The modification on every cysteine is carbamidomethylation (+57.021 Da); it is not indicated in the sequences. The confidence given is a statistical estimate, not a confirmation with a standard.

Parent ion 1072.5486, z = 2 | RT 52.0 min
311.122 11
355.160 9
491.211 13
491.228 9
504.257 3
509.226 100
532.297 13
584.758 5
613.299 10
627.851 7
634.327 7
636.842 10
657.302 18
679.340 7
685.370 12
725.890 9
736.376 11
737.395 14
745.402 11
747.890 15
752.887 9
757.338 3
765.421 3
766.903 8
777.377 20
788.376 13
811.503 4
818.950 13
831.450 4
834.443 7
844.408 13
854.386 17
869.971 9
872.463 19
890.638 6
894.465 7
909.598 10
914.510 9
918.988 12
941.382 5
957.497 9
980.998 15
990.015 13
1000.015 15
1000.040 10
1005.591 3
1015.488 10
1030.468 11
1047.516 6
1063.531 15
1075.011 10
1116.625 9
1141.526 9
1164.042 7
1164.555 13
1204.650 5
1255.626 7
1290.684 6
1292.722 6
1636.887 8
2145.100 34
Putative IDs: {"AVLHPGDSILLSSPTFPTYE": 0.90}
Mods: none | Molecular formula: C99H150N22O31 | Calculated monoisotopic mass: 2143.0837 Da | Precursor mass error: -0.5 ppm | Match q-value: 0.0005 | Protein match: Histidinol-phosphate aminotransferase 2 (hisC2, Q9A5B6) | Residues: 119-138 | Protein's organism: Caulobacter vibrioides | Specificity: one end was not made by the enzyme
Peak assignments:
  311.12 y(2)
  509.23 y(4)
  757.34 y(6)
  854.39 y(7)
  1141.53 y(10)
  777.38 b(8)
  1116.63 b(11)
  1290.68 b(13)
  491.21 y(4)-H2O
  872.46 b(9)-H2O
  636.84 b(13)-H2O^2
  685.37 b(14)-H2O^2
  990.02 b(19)-H2O^2
  1063.53 precursor-H2O^2

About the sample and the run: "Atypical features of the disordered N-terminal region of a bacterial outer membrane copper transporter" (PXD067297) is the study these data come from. This sample is of Caulobacter vibrioides NA1000 origin. Sample conditions: strain: NA1000; medium: PYE. Digestion was done with trypsin. What were the spectra measured on? timsTOF Pro.